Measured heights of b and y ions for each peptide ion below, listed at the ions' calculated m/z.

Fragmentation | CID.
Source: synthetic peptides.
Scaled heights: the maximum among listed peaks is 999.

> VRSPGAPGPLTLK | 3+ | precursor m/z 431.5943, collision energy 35
147.113=2 [y1]
172.108=1 [b3^2+]
181.126=1 [y3^2+]
249.145=2 [b5^2+]
256.177=1 [b2]
260.197=2 [y2]
284.664=179 [b6^2+]
286.194=8 [y5^2+]
314.705=1 [y6^2+]
333.190=38 [b7^2+]
343.209=1 [b3]
361.701=63 [b8^2+]
363.231=999 [y7^2+]
398.750=19 [y8^2+]
410.227=3 [b9^2+]
427.261=1 [y9^2+]
440.262=1 [b4]
466.769=3 [b10^2+]
474.329=1 [y4]
497.283=19 [b5]
517.293=5 [b11^2+]
519.303=2 [y11^2+]
568.320=440 [b6]
571.381=41 [y5]
573.835=5 [b12^2+]
597.354=2 [y12^2+]
628.403=28 [y6]
665.373=1 [b7]
722.394=4 [b8]
725.456=104 [y7]
796.493=1 [y8]
853.514=1 [y9]
932.531=1 [b10]
950.567=1 [y10]
1033.579=1 [b11]

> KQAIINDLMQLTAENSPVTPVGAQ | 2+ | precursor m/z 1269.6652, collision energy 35
374.203=9 [y4]
441.282=56 [b4]
471.256=999 [y5]
554.366=171 [b5]
572.304=669 [y6]
668.409=71 [b6]
671.372=20 [y7]
685.379=11 [b12^2+]
768.425=882 [y8]
783.436=280 [b7]
785.419=37 [b14^2+]
842.440=34 [b15^2+]
855.457=437 [y9]
885.956=41 [b16^2+]
896.520=326 [b8]
934.483=73 [b17^2+]
969.500=362 [y10]
984.017=78 [b18^2+]
1027.560=640 [b9]
1034.541=122 [b19^2+]
1083.067=84 [b20^2+]
1098.543=368 [y11]
1132.601=486 [b21^2+]
1155.619=781 [b10]
1161.112=135 [b22^2+]
1169.580=516 [y12]
1196.631=735 [b23^2+]
1268.703=2 [b11]
1270.627=7 [y13]
1369.751=835 [b12]
1383.711=305 [y14]
1440.788=747 [b13]
1511.770=307 [y15]
1569.830=694 [b14]
1642.811=162 [y16]
1683.873=526 [b15]
1755.895=77 [y17]
1770.906=972 [b16]
1867.958=22 [b17]
1870.922=29 [y18]
1967.027=764 [b18]
1984.964=118 [y19]

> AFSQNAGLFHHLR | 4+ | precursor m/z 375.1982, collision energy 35
142.425=1 [y3^3+]
175.119=9 [y1]
188.112=1 [y4^3+]
213.135=4 [y3^2+]
219.113=103 [b2]
237.135=3 [y5^3+]
274.829=95 [y6^3+]
281.664=7 [y4^2+]
288.203=11 [y2]
293.836=58 [y7^3+]
306.145=10 [b3]
317.515=58 [y8^3+]
355.198=295 [y5^2+]
355.530=295 [y9^3+]
398.216=5 [y10^3+]
404.197=1 [b11^3+]
411.740=87 [y6^2+]
425.262=5 [y3]
427.227=459 [y11^3+]
434.203=24 [b4]
440.251=999 [y7^2+]
441.891=12 [b12^3+]
475.770=87 [y8^2+]
476.249=117 [y12^3+]
532.791=61 [y9^2+]
537.262=1 [b10^2+]
548.246=315 [b5]
562.321=3 [y4]
596.820=1 [y10^2+]
619.283=7 [b6]
676.305=10 [b7]
709.389=1 [y5]

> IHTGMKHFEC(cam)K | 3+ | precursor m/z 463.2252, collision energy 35
147.113=6 [y1]
154.075=1 [y2^2+]
205.113=6 [b4^2+]
251.150=434 [b2]
292.131=7 [y4^2+]
307.143=201 [y2]
334.681=45 [b6^2+]
352.198=55 [b3]
360.660=792 [y5^2+]
403.211=28 [b7^2+]
409.219=9 [b4]
424.708=20 [y6^2+]
436.186=47 [y3]
476.745=15 [b8^2+]
490.228=12 [y7^2+]
518.739=135 [y8^2+]
540.260=64 [b5]
541.266=147 [b9^2+]
569.263=999 [y9^2+]
583.254=228 [y4]
621.281=111 [b10^2+]
637.792=179 [y10^2+]
668.355=126 [b6]
720.313=159 [y5]
805.414=1 [b7]
848.408=12 [y6]
952.482=1 [b8]
979.449=2 [y7]
1036.470=4 [y8]
1081.525=1 [b9]
1137.518=1 [y9]

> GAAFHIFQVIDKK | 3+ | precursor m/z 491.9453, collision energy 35
147.113=16 [y1]
200.103=30 [b3]
252.163=16 [y4^2+]
275.208=189 [y2]
299.161=2 [b6^2+]
301.697=34 [y5^2+]
347.171=10 [b4]
365.727=20 [y6^2+]
372.695=24 [b7^2+]
390.235=62 [y3]
436.724=109 [b8^2+]
439.261=24 [y7^2+]
484.230=21 [b5]
486.259=50 [b9^2+]
495.803=4 [y8^2+]
503.319=143 [y4]
542.801=45 [b10^2+]
564.332=150 [y9^2+]
597.314=29 [b6]
600.314=172 [b11^2+]
602.387=127 [y5]
637.866=311 [y10^2+]
664.362=76 [b12^2+]
673.385=999 [y11^2+]
730.446=21 [y6]
744.383=53 [b7]
872.441=86 [b8]
877.514=8 [y7]
971.510=49 [b9]
990.598=7 [y8]
1084.594=2 [b10]
1127.657=1 [y9]
1199.621=11 [b11]

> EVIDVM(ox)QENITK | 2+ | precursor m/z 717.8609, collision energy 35
229.118=102 [b2]
248.160=162 [y2]
342.202=58 [b3]
361.245=76 [y3]
440.216=82 [y7^2+]
457.229=82 [b4]
475.287=217 [y4]
489.750=103 [y8^2+]
547.263=131 [y9^2+]
556.298=100 [b5]
603.805=999 [y10^2+]
653.340=14 [y11^2+]
703.333=57 [b6]
732.389=261 [y6]
831.392=31 [b7]
879.424=679 [y7]
960.434=75 [b8]
978.492=178 [y8]
1074.477=47 [b9]
1093.519=517 [y9]
1187.561=152 [b10]
1206.604=121 [y10]
1288.609=48 [b11]

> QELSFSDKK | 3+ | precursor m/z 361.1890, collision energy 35
138.108=608 [y2^2+]
147.113=113 [y1]
195.621=72 [y3^2+]
239.137=368 [y4^2+]
258.108=66 [b2]
275.208=602 [y2]
312.671=448 [y5^2+]
356.187=389 [y6^2+]
371.193=9 [b3]
390.235=226 [y3]
412.729=969 [y7^2+]
458.225=37 [b4]
468.227=523 [b8^2+]
477.251=999 [y8^2+]
477.267=999 [y4]
605.293=20 [b5]
624.335=77 [y5]
692.325=2 [b6]
711.367=15 [y6]
807.352=111 [b7]
824.451=1 [y7]

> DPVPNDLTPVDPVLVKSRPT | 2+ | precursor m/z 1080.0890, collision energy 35
312.155=4 [b3]
373.219=3 [y3]
409.208=4 [b4]
460.251=19 [y4]
523.251=39 [b5]
556.327=4 [y10^2+]
588.346=55 [y5]
638.278=31 [b6]
654.388=9 [y12^2+]
687.415=30 [y6]
704.912=5 [y13^2+]
751.362=32 [b7]
761.454=27 [y14^2+]
800.499=24 [y7]
818.967=30 [y15^2+]
850.467=2 [b16^2+]
852.410=188 [b8]
875.989=2 [y16^2+]
893.983=13 [b17^2+]
899.567=2 [y8]
924.515=614 [y17^2+]
949.463=6 [b9]
972.033=39 [b18^2+]
974.049=88 [y18^2+]
996.620=749 [y9]
1020.560=22 [b19^2+]
1022.576=999 [y19^2+]
1048.531=91 [b10]
1111.647=37 [y10]
1163.558=198 [b11]
1210.715=6 [y11]
1260.611=6 [b12]
1307.768=247 [y12]
1359.679=5 [b13]
1408.816=64 [y13]
1472.763=3 [b14]
1521.900=55 [y14]
1571.832=16 [b15]
1636.927=13 [y15]
1699.927=6 [b16]
1750.970=2 [y16]
1786.958=2 [b17]
1848.023=20 [y17]

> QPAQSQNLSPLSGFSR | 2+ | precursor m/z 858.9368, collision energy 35
262.151=10 [y2]
297.156=6 [b3]
409.219=13 [y3]
425.214=5 [b4]
466.241=40 [y4]
482.267=1 [y9^2+]
512.246=9 [b5]
539.288=1 [y10^2+]
553.273=61 [y5]
640.305=5 [b6]
646.833=5 [y12^2+]
666.357=9 [y6]
710.863=19 [y13^2+]
746.381=19 [y14^2+]
754.348=9 [b7]
763.410=252 [y7]
850.442=999 [y8]
867.432=2 [b8]
954.464=16 [b9]
963.526=33 [y9]
1051.517=1 [b10]
1077.569=48 [y10]
1164.601=4 [b11]
1205.627=15 [y11]
1251.633=3 [b12]
1292.659=32 [y12]
1308.654=3 [b13]
1420.718=7 [y13]
1455.723=3 [b14]
1491.755=7 [y14]
1542.755=2 [b15]
1588.808=1 [y15]

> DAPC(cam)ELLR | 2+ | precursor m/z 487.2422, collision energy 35
175.119=13 [y1]
187.071=20 [b2]
284.124=2 [b3]
288.203=27 [y2]
394.210=999 [y6^2+]
401.287=11 [y3]
429.729=7 [y7^2+]
444.155=5 [b4]
530.330=16 [y4]
573.197=4 [b5]
686.281=14 [b6]
690.360=18 [y5]
787.413=84 [y6]
799.365=14 [b7]

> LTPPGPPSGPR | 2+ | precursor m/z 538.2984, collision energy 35
175.119=1 [y1]
215.139=6 [b2]
257.143=1 [y5^2+]
272.172=1 [y2]
305.669=1 [y6^2+]
312.192=1 [b3]
329.193=1 [y3]
334.180=2 [y7^2+]
382.706=2 [y8^2+]
409.245=1 [b4]
416.225=1 [y4]
431.233=999 [y9^2+]
466.266=2 [b5]
481.756=6 [y10^2+]
513.278=1 [y5]
563.319=1 [b6]
610.331=2 [y6]
660.372=7 [b7]
667.352=2 [y7]
747.404=1 [b8]
764.405=9 [y8]
804.425=1 [b9]
861.458=23 [y9]
901.478=1 [b10]
962.505=1 [y10]

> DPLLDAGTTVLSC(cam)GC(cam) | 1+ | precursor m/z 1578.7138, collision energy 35
439.255=14 [b4]
483.133=35 [y4]
554.282=54 [b5]
596.217=130 [y5]
625.319=59 [b6]
682.341=74 [b7]
695.285=89 [y6]
783.388=151 [b8]
796.333=134 [y7]
884.436=190 [b9]
897.380=66 [y8]
954.402=186 [y9]
983.504=676 [b10]
1025.439=199 [y10]
1096.589=999 [b11]
1140.466=184 [y11]
1183.620=431 [b12]
1253.550=158 [y12]
1343.651=381 [b13]
1366.634=66 [y13]
1400.673=274 [b14]
1463.687=80 [y14]